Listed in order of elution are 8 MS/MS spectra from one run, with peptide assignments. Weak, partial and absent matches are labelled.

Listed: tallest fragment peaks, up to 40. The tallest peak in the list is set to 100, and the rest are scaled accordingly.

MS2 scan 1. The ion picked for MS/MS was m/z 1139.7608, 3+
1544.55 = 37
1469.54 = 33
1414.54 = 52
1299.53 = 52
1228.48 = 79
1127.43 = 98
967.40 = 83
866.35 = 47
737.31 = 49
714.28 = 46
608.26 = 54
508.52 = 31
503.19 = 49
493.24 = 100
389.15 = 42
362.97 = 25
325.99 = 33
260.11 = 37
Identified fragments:
493.24: y_5
608.26: y_6 +D
737.31: y_7 +E
866.35: y_8 +E
967.40: y_9 +T
1127.43: y_10 +C(cam)
1228.48: y_11 +T
1299.53: y_12 +A
1414.54: y_13 +D
260.11: b_2 +C(cam)V
389.15: b_3 +E
503.19: b_4 +N
714.28: b_6 +PN
Best match: C(cam)VENPNPTC(cam)NENNGGC(cam)DADATC(cam)TEEDSGSSR [probable, 90%]
Formula: C126H197N43O61S4
Monoisotopic mass: 3416.2518 Da
Error: +2.6 ppm
Explained intensity: 83%
Cleavages seen: 13 of 30

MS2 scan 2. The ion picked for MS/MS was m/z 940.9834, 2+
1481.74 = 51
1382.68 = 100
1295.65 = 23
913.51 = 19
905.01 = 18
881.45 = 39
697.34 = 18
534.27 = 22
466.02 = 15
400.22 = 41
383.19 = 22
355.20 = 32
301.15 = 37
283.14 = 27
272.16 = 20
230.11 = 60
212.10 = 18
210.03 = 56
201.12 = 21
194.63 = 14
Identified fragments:
534.27: y_4
697.34: y_5 +Y
881.45: y_7 +AL
1295.65: y_12
1382.68: y_13 +S
1481.74: y_14 +V
230.11: b_2 +QT
301.15: b_3 +A
400.22: b_4 +V
212.10: b_2-H2O
283.14: b_3-H2O
383.19: b_4-NH3
272.16: int. TAV
Best match: QTAVVSGSGNVALYC(cam)VQK [probable, 90%]
Formula: C80H133N23O27S
Monoisotopic mass: 1879.9462 Da
Error: +3.2 ppm
Explained intensity: 73%
Cleavages seen: 8 of 17

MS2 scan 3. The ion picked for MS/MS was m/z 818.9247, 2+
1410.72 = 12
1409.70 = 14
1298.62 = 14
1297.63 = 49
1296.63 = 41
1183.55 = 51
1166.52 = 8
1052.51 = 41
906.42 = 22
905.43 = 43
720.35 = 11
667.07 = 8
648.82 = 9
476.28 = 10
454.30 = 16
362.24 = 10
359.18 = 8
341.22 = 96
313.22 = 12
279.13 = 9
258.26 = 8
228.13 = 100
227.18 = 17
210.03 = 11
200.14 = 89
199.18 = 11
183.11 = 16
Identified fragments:
362.24: y_3 +KSK
476.28: y_4 +N
720.35: y_6 +ED
905.43: y_8 +GQ
1052.51: y_9 +F
1183.55: y_10 +M
1296.63: y_11 +I
648.82: y_11++
1409.70: y_12 +I
228.13: b_2 +NL
341.22: b_3 +I
454.30: b_4 +I
1166.52: y_10-NH3
200.14: a_2
313.22: a_3
199.18: int. LI-CO
227.18: int. LI
1297.63: y_11 isotope
Best match: NLIIMFGQEDNKSK [confident, 99%]
Formula: C71H117N19O23S
Monoisotopic mass: 1635.8290 Da
Error: +3.5 ppm
Explained intensity: 85%
Cleavages seen: 8 of 13

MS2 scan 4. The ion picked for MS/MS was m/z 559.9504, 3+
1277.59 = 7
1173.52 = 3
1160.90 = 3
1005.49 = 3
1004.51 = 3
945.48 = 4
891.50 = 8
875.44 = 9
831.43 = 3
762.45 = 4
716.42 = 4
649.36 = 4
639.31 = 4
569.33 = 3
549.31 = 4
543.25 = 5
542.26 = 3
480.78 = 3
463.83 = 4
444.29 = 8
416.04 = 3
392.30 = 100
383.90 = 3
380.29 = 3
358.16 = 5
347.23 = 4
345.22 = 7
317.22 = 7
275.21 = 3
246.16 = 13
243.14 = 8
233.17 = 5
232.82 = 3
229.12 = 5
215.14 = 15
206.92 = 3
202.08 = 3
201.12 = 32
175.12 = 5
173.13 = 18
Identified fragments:
275.21: y_2 +KK
716.42: y_5 +FFF
831.43: y_6 +D
945.48: y_7 +N
1277.59: y_10 +SNM
639.31: y_10++
201.12: b_2 +LS
1173.52: y_9-NH3
173.13: a_2
Best match: LSSISNMNDFFFKK [probable, 90%]
Formula: C77H116N18O22S
Monoisotopic mass: 1676.8232 Da
Error: +3.7 ppm
Explained intensity: 24%
Cleavages seen: 6 of 13

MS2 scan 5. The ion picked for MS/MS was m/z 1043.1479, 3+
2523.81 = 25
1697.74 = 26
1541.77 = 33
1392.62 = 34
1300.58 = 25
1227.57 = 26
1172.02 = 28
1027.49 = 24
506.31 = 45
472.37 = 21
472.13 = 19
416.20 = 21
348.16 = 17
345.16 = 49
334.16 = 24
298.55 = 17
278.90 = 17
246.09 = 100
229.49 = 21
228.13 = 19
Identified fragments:
506.31: y_4
1541.77: y_13
246.09: b_2 +MN
345.16: b_3 +V
416.20: b_4 +A
Best match: MNVALEQTEEYYDGELTDKYNDAFIR [possible, 60%]

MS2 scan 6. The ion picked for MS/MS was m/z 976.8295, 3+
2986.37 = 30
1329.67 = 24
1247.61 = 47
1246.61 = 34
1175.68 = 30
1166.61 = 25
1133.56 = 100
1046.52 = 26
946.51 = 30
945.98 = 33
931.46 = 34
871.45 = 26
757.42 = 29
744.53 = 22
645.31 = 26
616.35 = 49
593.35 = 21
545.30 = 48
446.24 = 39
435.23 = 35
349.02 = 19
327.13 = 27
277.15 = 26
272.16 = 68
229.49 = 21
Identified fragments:
446.24: y_4
545.30: y_5 +V
616.35: y_6 +A
1046.52: y_10
1133.56: y_11 +S
1246.61: y_12 +L
945.98: y_18++
1247.61: y_23++
272.16: b_3 +SAL
435.23: b_4 +Y
277.15: int. LY
Best match: SALYYVDLIGGKC(cam)ELLSDDSLAVSSPR [probable, 90%]
Formula: C128H206N32O44S
Monoisotopic mass: 2927.4586 Da
Error: +2.7 ppm
Explained intensity: 58%
Cleavages seen: 9 of 26

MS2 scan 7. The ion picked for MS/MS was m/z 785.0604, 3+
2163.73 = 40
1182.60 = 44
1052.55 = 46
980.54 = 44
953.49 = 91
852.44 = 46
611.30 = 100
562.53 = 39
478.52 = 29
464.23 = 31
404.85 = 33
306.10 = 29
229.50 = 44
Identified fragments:
464.23: y_4
611.30: y_5 +F
852.44: y_7 +QI
953.49: y_8 +T
1052.55: y_9 +V
Best match: FNNAADKNPSEIVTQIFSMAR [probable, 90%]
Formula: C102H161N29O33S
Monoisotopic mass: 2352.1532 Da
Error: +2.6 ppm
Explained intensity: 51%
Cleavages seen: 5 of 20

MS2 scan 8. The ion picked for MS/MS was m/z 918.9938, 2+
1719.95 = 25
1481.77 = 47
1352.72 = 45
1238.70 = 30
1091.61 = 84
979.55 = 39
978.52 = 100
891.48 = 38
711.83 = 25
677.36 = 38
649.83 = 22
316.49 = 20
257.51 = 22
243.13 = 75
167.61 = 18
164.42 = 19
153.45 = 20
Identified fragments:
677.36: y_6
891.48: y_8 +TI
978.52: y_9 +S
1091.61: y_10 +I
1352.72: y_12 +NF
1481.77: y_13 +E
243.13: b_2 +IE
Best match: IEIENFISTINSTISR [probable, 90%]
Formula: C80H133N21O28
Monoisotopic mass: 1835.9629 Da
Error: +5.5 ppm
Explained intensity: 64%
Cleavages seen: 7 of 15

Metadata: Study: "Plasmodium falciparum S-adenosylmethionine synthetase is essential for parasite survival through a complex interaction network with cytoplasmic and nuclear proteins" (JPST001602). The proteins were cleaved with trypsin. Fragmentation was carried out by HCD.